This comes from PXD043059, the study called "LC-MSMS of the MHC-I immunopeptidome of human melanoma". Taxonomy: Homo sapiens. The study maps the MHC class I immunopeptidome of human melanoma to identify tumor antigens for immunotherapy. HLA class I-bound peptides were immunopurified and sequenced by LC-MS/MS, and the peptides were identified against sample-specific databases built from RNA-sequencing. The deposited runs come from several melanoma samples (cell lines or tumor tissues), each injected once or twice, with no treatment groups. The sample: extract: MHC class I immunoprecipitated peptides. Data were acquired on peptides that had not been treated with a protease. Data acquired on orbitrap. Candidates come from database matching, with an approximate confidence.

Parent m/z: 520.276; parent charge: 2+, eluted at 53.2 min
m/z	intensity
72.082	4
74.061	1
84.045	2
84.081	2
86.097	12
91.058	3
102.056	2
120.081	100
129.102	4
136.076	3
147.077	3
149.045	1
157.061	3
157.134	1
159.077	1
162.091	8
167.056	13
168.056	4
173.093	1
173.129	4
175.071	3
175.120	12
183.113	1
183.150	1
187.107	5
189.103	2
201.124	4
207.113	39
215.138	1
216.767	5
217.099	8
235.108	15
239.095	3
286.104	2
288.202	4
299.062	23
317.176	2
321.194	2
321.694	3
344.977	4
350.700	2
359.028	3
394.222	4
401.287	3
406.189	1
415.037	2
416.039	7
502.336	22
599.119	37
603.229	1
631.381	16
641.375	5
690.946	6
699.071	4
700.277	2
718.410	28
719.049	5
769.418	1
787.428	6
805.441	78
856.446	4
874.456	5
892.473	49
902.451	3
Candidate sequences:
#1 FSSSETLLR (confidence 99%)
Mods: none
Theoretical neutral mass: 1038.5346 Da
Matched intensity: 69%
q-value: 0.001
Protein: Putative inactive neutral ceramidase B (ASAH2B, P0C7U1)
Measured neutral mass: 1038.537 Da
Residues the ladder does not order: none
Ion assignments:
175.12 → y(1)
288.20 → y(2)
401.29 → y(3)
502.34 → y(4)
631.38 → y(5)
718.41 → y(6)
805.44 → y(7)
892.47 → y(8)
235.11 → b(2)
350.70 → y(6)-H2O^2+
787.43 → y(7)-H2O
394.22 → y(7)-H2O^2+
874.46 → y(8)-H2O
217.10 → b(2)-H2O
207.11 → a(2)
147.08 → internal-SS-CO
157.06 → internal-SS-H2O
175.07 → internal-SS
215.14 → internal-TL
74.06 → immonium T
84.05 → immonium E-H2O
86.10 → immonium L/I
102.06 → immonium E
120.08 → immonium F